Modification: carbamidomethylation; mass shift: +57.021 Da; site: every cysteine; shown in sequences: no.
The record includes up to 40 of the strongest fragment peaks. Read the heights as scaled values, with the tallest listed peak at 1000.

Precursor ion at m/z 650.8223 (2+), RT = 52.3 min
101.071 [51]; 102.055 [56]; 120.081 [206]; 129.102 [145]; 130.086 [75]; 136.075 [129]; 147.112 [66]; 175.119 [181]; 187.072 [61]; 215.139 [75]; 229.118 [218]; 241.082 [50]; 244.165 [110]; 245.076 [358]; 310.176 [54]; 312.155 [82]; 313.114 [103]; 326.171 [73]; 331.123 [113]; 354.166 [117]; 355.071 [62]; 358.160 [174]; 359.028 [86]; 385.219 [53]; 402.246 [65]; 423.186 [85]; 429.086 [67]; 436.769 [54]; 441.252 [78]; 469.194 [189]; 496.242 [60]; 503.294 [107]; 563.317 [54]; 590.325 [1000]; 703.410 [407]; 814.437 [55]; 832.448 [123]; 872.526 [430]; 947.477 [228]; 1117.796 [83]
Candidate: [-17.0265]-QELDEISTNIR (prob. 0.99)
Modified residues: cyclisation to pyroglutamate on the N-terminus
Molecular formula: C54H89N15O22
Calculated monoisotopic mass: 1299.6307 Da
Explained intensity: 61%
Protein: ESAT-6-like protein EsxB (esxB, P9WNK5)
Location: 67-77
Species: Mycobacterium tuberculosis
Peaks accounted for: 590.325 is y5, 703.410 is y6, 245.076 is int DE, 947.477 is y8, 229.118 is int LD, 469.194 is b4, 175.119 is y1, 358.160 is int ELD, 832.448 is y7, 354.166 is b3, 503.294 is y4, 326.171 is a3, 402.246 is y3, 102.055 is E immonium, 814.437 is y7-H2O, 385.219 is y3-NH3, 101.071 is Q immonium, 241.082 is b2

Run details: Species in the dataset: Homo sapiens and Mycobacterium tuberculosis H37Rv. Recorded for this sample: material: exhaled breath condensate; extract: total protein, trypsin digest. enzyme=trypsin. For these measurements the instrument was Q Exactive HF-X.